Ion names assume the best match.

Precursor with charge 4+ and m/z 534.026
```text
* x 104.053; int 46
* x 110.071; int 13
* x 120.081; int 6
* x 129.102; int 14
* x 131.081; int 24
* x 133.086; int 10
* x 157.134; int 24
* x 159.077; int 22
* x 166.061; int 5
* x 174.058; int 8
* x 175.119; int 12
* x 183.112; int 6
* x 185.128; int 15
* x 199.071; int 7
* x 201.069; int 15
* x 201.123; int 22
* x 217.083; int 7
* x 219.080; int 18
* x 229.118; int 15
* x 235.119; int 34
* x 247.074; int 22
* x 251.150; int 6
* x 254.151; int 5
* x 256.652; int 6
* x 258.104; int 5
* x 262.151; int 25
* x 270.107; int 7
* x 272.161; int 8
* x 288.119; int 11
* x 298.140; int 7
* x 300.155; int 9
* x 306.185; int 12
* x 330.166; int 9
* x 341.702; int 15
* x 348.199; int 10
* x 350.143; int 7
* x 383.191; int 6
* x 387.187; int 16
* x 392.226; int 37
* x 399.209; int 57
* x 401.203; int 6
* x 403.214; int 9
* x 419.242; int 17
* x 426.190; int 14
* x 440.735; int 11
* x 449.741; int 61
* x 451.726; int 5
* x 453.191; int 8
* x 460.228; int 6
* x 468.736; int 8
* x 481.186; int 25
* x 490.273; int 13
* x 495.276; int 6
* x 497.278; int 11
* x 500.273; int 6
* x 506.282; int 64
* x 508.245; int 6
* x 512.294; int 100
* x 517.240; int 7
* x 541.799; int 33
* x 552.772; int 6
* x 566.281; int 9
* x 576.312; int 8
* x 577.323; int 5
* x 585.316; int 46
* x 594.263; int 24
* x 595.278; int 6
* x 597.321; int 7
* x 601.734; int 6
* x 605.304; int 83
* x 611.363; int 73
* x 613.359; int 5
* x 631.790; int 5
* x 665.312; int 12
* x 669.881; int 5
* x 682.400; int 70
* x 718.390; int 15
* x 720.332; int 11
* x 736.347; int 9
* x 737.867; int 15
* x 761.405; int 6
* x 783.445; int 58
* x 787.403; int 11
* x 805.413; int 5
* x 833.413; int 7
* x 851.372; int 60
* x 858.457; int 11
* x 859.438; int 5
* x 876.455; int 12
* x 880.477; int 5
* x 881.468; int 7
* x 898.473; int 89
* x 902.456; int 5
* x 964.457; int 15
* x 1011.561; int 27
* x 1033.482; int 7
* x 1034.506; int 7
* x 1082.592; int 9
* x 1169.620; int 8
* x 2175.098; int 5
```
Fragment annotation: 129.102 -> y1-H2O | 131.081 -> a2 | 159.077 -> b2 | 270.107 -> b3-H2O | 288.119 -> b3 | 383.191 -> b4-H2O | 387.187 -> y4-NH3 | 401.203 -> b4 | 500.273 -> y5-NH3 | 576.312 -> y11-H2O^2 | 585.316 -> y11^2 | 665.312 -> b6 | 851.372 -> b8 | 964.457 -> b9 | 1169.620 -> y11
Peptide candidates:
1. ASEITYGELPEAQRALAEGK (0.90)
Elemental formula: C92H149N25O33 | Monoisotopic mass: 2132.0750 Da | Explained intensity: 14% | Bond coverage: 6 of 19 | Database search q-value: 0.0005 | Protein: Chaperone protein ClpB (clpB, B2UQD4) | Position in protein: 497-516

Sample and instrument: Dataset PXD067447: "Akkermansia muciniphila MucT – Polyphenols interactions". The sample derives from Akkermansia muciniphila ATCC BAA-835. Cleavage enzyme: trypsin. The instrument was Orbitrap Exploris 480, and the fragmentation method was HCD.